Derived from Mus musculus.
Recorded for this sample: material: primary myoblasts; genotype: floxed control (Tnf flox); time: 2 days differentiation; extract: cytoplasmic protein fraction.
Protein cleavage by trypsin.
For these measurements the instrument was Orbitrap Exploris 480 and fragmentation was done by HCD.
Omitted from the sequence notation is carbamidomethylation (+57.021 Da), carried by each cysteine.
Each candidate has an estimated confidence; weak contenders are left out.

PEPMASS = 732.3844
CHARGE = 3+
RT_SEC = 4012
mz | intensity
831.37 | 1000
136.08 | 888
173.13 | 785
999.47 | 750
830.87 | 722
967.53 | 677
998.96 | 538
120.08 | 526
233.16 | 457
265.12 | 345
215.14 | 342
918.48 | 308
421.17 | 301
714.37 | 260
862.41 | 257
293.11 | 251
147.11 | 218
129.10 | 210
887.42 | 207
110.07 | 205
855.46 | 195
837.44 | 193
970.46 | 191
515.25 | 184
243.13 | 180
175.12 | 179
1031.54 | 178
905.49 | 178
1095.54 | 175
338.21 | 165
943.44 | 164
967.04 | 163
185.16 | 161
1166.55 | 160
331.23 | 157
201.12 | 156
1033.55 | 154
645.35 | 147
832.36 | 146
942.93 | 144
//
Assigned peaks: y(1) +R at 175.12, y(5)^2 at 338.21, y(7) +TE at 905.49, y(8) +Q at 1033.55, b(7) at 918.48, b(8) +L at 1031.54, immonium H at 110.07, immonium Y at 136.08
Putative IDs: {"RQEVIYELMQTELHHIR": 0.90}
Modified residues: none; Formula: C96H155N29O28S; Precursor error: -0.2 ppm; Matched intensity: 18%; From protein: A-kinase anchor protein 13 (Akap13, E9Q394); Measured neutral mass: 2194.131 Da; Residues whose order the peaks leave open: R1-E7, T11-E12, L13-I16